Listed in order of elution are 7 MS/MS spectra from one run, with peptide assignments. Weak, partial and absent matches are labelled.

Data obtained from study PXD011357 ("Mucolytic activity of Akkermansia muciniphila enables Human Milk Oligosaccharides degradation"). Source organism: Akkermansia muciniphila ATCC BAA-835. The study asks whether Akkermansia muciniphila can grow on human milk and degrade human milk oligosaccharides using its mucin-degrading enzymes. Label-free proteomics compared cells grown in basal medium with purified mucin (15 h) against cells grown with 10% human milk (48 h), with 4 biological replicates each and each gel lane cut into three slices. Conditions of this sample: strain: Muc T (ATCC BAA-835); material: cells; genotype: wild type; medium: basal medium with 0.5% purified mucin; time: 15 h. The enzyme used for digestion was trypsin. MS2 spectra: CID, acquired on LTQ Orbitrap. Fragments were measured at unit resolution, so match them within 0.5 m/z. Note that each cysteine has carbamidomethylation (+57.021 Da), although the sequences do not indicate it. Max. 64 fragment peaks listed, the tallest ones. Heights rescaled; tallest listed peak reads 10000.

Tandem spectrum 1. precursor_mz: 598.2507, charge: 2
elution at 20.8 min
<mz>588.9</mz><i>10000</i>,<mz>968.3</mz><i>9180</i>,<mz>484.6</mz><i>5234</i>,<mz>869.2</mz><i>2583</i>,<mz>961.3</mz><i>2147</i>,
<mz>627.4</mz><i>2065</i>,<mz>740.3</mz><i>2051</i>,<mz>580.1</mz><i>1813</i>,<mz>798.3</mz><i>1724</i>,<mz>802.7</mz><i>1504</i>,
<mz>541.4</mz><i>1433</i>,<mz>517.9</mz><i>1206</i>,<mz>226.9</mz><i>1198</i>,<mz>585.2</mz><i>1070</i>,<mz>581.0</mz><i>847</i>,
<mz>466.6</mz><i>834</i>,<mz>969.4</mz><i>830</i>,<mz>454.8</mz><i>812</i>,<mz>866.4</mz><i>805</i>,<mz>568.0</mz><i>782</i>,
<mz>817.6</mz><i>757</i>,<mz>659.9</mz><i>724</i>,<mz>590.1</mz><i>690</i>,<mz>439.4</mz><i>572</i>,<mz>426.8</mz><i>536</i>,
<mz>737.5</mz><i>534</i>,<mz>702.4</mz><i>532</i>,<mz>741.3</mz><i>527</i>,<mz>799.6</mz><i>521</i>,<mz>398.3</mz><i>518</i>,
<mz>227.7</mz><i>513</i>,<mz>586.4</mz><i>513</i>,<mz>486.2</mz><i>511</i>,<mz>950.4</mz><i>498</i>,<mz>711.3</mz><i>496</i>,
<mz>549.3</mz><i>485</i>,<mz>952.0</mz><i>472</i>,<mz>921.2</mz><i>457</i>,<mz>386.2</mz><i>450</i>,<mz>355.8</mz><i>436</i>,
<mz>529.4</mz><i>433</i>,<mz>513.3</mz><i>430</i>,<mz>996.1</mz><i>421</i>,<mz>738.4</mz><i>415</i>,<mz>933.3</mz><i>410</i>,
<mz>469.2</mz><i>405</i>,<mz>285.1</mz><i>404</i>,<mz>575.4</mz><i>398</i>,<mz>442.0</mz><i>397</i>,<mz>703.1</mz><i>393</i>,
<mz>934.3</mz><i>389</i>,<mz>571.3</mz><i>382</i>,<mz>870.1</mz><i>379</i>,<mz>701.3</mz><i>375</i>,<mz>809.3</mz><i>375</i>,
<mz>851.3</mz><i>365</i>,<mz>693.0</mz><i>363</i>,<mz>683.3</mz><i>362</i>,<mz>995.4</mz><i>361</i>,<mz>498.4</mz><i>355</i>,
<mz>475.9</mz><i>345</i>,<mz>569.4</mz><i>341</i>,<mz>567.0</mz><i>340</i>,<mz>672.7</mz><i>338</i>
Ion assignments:
585.2 → y5-H2O
588.9 → p-H2O++
Likeliest peptide: EWGYGDEDPK
Certainty: 60%

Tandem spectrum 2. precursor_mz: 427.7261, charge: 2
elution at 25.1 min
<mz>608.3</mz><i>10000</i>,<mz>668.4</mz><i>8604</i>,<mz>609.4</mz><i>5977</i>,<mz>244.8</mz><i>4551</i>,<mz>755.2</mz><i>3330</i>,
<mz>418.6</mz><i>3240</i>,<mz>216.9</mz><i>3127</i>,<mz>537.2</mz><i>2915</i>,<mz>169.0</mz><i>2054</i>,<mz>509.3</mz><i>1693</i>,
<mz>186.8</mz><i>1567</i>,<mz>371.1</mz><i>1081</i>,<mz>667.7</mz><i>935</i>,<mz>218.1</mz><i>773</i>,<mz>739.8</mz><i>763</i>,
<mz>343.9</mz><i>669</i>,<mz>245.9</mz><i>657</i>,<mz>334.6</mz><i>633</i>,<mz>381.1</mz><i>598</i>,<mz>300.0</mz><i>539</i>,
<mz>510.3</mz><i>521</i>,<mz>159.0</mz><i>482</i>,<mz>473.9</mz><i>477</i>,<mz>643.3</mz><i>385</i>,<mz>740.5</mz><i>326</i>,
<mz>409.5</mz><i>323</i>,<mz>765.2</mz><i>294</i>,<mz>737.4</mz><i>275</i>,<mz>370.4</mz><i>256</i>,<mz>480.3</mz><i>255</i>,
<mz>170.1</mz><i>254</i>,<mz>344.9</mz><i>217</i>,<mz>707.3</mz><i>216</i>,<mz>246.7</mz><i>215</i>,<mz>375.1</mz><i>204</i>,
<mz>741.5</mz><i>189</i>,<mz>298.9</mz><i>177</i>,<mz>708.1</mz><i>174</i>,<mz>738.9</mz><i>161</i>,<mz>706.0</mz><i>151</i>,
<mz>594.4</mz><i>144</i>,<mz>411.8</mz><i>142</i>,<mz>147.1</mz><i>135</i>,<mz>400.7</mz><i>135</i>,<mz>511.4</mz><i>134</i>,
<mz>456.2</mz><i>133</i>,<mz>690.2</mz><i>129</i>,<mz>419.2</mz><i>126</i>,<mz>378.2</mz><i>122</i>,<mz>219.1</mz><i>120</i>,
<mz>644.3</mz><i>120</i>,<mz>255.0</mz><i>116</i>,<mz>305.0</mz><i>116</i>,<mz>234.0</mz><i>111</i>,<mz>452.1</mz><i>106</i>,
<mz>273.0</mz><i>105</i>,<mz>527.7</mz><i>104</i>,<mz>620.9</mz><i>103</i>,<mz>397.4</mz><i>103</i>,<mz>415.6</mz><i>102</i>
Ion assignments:
381.1 → y3
480.3 → y4
537.2 → y5
668.4 → y6
334.6 → y6++
755.2 → y7
186.8 → b2
375.1 → b4
473.9 → b5
216.9 → y2-NH3
737.4 → y7-H2O
169.0 → b2-H2O
300.0 → b3-H2O
159.0 → a2
418.6 → p-H2O++
Likeliest peptide: VSMGVFSK
Certainty: 99%

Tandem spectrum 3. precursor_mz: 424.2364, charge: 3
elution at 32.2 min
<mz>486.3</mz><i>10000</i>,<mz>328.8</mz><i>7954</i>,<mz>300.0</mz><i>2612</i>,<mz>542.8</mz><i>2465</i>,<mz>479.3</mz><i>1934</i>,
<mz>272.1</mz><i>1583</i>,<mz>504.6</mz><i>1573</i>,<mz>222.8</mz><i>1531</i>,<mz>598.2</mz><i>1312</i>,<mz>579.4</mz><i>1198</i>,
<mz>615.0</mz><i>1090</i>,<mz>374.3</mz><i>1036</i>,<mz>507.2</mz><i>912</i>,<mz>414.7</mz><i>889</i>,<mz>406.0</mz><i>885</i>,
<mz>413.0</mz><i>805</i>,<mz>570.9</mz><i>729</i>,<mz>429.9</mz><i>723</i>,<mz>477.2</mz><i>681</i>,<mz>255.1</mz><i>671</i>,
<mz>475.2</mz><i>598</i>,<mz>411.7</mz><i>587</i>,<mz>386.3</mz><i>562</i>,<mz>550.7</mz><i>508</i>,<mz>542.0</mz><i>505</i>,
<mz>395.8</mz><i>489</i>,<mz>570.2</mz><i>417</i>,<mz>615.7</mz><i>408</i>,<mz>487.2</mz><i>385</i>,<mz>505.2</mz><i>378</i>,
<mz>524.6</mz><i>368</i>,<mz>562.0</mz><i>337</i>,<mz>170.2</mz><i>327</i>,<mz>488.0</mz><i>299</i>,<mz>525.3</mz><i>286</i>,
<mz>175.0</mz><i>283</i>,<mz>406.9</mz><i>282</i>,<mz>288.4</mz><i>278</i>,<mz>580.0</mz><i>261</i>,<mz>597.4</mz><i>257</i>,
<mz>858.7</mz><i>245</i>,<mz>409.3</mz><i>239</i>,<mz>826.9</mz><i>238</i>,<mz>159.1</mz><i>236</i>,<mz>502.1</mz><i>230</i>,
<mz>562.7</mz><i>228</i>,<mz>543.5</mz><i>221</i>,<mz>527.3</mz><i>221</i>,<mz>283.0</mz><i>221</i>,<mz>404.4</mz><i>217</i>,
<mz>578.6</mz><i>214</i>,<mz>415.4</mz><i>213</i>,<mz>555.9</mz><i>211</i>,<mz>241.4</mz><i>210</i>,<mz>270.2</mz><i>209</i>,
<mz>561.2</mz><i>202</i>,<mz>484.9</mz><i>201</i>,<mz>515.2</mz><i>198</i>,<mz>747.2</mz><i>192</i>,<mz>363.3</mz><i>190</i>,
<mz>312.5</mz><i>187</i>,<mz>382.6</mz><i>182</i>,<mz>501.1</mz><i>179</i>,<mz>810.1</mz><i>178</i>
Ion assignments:
175.0 → y1
222.8 → y3++
328.8 → y5++
486.3 → y8++
542.8 → y9++
300.0 → b2
413.0 → b3
615.0 → b5
272.1 → a2
Likeliest peptide: WLISDPDLRR
Certainty: 99%

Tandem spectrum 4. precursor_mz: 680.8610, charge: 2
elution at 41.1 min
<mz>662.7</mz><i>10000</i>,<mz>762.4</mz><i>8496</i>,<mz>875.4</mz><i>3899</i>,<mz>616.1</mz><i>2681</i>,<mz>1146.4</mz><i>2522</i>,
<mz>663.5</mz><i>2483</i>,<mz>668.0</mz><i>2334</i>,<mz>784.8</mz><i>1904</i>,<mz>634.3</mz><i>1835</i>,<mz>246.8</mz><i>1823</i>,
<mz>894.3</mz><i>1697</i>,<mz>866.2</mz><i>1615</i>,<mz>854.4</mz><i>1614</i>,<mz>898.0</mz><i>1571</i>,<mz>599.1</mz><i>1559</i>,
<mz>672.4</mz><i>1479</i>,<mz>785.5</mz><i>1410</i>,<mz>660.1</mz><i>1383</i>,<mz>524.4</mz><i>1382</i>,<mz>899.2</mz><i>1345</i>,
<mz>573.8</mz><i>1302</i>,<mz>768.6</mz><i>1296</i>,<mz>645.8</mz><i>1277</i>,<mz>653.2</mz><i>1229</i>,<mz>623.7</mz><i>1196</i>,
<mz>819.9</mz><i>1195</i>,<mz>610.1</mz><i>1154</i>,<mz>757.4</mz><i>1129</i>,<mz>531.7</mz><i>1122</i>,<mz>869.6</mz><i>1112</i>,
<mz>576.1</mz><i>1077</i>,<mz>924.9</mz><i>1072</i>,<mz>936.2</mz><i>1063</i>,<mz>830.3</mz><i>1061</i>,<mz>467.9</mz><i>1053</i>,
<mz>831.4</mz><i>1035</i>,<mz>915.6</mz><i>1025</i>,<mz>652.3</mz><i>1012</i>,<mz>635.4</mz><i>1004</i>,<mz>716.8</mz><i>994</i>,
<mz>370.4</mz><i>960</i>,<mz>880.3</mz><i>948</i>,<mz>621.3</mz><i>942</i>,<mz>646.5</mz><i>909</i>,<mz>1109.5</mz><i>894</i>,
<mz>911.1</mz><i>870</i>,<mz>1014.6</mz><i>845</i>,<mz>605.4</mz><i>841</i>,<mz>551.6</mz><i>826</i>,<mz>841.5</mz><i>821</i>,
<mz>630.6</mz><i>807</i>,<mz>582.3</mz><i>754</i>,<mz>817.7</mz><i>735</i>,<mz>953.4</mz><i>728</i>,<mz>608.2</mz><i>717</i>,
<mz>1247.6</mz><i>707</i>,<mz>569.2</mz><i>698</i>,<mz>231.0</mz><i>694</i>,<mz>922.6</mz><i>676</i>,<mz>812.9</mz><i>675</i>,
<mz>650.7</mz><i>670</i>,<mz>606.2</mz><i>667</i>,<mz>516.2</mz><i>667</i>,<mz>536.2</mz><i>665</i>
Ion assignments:
576.1 → y5
762.4 → y6
875.4 → y7
516.2 → y9++
1146.4 → y10
573.8 → y10++
599.1 → b6
785.5 → b7
880.3 → b8-H2O
1109.5 → b10-H2O
Likeliest peptide: TLDGVLWLNDSK
Certainty: 99%

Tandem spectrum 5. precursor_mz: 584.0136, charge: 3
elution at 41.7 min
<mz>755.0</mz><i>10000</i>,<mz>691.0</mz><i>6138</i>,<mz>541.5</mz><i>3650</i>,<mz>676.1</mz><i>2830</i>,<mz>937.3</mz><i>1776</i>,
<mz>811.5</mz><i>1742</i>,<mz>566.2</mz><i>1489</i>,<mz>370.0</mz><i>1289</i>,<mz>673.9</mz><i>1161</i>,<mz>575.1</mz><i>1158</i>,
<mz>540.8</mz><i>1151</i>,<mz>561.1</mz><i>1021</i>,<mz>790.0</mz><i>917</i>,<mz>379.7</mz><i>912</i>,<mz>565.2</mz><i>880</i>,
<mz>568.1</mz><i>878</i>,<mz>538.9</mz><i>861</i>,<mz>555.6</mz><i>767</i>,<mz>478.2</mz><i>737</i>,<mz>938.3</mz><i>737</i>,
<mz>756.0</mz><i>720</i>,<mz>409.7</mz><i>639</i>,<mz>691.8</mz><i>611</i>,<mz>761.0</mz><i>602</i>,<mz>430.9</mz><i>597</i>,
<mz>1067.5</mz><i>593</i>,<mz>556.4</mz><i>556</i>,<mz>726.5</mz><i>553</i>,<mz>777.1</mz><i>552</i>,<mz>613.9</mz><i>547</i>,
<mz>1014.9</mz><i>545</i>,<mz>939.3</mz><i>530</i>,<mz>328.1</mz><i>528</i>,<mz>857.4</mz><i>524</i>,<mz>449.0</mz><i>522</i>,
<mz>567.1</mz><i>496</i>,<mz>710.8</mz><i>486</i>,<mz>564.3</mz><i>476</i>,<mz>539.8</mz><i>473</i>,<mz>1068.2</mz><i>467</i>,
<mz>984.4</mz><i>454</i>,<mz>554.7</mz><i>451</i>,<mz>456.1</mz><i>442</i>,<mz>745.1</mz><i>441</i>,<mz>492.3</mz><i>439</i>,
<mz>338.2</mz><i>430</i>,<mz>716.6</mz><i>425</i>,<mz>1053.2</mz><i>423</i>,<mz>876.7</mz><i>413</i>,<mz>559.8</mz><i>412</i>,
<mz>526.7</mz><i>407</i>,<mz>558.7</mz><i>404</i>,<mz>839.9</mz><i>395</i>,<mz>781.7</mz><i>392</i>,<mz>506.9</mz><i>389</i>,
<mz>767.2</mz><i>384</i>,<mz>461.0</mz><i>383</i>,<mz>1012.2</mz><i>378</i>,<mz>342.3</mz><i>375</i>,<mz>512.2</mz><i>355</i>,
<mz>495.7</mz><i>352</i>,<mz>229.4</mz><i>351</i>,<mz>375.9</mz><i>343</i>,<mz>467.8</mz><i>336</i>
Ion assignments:
691.0 → y13++
726.5 → y14++
755.0 → y15++
811.5 → y16++
541.5 → y16+++
370.0 → b5
561.1 → b13++
Likeliest peptide: AGLGAPAVVVIGDVVKER
Certainty: 90%

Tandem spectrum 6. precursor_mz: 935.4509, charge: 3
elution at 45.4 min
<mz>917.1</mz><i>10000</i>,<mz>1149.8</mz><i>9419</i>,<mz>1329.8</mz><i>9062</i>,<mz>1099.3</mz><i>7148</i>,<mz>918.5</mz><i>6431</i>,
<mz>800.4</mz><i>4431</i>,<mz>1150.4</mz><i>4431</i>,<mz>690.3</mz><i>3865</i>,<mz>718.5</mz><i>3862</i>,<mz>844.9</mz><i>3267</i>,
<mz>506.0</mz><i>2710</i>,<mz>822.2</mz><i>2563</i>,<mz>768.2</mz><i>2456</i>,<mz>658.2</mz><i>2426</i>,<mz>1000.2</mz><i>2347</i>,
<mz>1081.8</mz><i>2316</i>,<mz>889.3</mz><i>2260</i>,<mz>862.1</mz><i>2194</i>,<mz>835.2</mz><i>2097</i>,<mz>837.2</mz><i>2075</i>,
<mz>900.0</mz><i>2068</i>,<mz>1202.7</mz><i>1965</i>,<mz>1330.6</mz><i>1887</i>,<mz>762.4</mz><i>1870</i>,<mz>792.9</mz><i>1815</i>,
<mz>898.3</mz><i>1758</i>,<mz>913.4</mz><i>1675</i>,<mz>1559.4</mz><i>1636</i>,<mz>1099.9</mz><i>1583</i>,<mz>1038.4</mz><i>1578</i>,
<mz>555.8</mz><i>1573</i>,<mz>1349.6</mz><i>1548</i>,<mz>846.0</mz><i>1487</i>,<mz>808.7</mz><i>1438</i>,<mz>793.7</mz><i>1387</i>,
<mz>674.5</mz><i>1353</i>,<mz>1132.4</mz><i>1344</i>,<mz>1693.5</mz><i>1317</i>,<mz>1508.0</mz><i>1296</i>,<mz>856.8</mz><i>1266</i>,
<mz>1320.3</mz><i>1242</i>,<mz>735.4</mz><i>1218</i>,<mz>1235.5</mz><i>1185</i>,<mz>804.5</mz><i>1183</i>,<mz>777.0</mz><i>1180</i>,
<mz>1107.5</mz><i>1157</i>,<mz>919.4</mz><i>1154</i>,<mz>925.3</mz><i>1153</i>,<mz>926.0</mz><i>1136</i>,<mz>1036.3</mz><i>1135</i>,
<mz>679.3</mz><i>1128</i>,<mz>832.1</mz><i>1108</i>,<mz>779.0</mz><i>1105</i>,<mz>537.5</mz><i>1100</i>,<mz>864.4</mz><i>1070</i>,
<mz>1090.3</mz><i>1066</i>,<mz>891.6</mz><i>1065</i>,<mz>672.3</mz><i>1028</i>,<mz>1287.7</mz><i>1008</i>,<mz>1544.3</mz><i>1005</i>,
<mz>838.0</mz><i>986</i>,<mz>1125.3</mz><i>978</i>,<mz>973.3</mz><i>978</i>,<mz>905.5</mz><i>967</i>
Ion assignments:
506.0 → y4
925.3 → b8
718.5 → b12++
862.1 → b15++
1099.3 → b20++
1149.8 → b21++
1329.8 → b24++
917.1 → b17-H2O++
1090.3 → b20-H2O++
Likeliest peptide: SMQVLRPLFEFSGACAGCGETPYVK
Certainty: 90%

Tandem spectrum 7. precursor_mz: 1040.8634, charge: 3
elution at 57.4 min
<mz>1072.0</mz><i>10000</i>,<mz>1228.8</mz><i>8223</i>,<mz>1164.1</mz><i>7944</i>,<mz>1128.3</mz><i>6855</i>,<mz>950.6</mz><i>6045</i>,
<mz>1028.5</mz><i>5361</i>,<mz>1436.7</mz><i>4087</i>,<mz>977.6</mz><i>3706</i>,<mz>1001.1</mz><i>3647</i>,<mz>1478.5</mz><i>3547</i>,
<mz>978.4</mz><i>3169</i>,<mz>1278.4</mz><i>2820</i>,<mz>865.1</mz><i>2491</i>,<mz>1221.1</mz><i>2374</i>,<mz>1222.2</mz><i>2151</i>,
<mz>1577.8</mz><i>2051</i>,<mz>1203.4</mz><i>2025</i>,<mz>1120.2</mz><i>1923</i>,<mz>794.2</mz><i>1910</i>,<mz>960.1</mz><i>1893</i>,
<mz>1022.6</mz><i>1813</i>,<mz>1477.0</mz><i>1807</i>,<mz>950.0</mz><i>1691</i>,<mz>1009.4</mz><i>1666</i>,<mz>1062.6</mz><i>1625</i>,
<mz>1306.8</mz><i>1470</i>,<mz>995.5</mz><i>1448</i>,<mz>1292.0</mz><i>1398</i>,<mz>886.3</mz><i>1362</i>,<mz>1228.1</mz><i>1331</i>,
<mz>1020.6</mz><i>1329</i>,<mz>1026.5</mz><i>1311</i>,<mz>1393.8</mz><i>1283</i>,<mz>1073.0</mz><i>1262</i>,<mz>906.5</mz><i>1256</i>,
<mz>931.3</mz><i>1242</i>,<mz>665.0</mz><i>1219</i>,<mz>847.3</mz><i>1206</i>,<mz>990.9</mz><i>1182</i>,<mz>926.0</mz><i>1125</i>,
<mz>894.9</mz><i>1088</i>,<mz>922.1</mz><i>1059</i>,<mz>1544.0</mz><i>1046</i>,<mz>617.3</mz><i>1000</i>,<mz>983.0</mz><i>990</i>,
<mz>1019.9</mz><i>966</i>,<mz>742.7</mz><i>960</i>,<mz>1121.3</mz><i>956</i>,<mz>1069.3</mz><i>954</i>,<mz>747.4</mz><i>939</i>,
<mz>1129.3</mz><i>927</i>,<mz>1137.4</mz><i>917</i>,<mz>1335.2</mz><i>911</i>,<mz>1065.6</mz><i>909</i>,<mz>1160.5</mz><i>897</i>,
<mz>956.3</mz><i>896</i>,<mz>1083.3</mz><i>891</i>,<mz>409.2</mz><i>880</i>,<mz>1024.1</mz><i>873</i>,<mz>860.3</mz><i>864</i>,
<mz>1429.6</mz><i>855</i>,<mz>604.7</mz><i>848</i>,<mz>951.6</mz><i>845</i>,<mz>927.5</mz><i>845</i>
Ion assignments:
409.2 → y3
931.3 → y9
1028.5 → y10
886.3 → y17++
922.1 → y18++
950.6 → y19++
1001.1 → y20++
1072.0 → y22++
1128.3 → y23++
1228.8 → y25++
1436.7 → y29++
665.0 → b6
865.1 → b8
1120.2 → b11
1278.4 → b13
1478.5 → b15
847.3 → b8-H2O
1203.4 → b12-H2O
794.2 → y8 or b7
1164.1 → y24++ or b23++
1121.3 → b11 M+1
Likeliest peptide: FTDSDVEAIAATGAEVAFLALPHGVAASYAR
Certainty: 99%